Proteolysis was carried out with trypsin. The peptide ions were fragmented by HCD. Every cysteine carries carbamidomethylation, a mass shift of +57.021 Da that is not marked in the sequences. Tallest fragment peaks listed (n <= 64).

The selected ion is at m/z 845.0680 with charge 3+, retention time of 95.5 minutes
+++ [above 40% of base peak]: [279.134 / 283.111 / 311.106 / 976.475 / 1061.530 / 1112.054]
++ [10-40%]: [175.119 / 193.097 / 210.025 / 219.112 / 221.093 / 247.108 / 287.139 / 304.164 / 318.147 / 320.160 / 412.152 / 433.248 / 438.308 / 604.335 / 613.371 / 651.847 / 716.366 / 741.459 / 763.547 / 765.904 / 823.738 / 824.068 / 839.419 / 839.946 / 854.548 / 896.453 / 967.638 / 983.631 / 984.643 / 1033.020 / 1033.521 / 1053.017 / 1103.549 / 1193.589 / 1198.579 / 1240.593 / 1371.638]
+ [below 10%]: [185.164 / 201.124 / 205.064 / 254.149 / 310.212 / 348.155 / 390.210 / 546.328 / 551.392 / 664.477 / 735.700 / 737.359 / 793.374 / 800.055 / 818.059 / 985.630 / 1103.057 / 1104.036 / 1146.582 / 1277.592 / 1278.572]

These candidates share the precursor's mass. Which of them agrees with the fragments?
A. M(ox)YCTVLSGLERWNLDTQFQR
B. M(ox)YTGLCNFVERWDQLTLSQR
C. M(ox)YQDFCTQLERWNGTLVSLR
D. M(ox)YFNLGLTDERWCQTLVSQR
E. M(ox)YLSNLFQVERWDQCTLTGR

The answer is B, M(ox)YTGLCNFVERWDQLTLSQR. The matched b and y ions number 4 for A, 15 for B, 4 for C, 6 for D and 4 for E.

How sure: 99%
Marked peaks:
175.119 y1
201.124 internal LS
247.108 b2-CH4SO
283.111 a2
311.106 b2
348.155 b3-CH4SO
390.210 y3
412.152 b3
604.335 y5
651.847 y10^2
716.366 y11^2
765.904 y12^2
823.738 precursor-CH4SO^3
824.068 precursor-CH4SO^3 iso1
896.453 y14^2
976.475 y15^2
1033.020 y16^2
1033.521 y16^2 iso1
1053.017 y17-NH3^2
1061.530 y17^2
1103.057 y18-H2O^2
1103.549 y18-NH3^2
1112.054 y18^2
1146.582 y9
1193.589 y19^2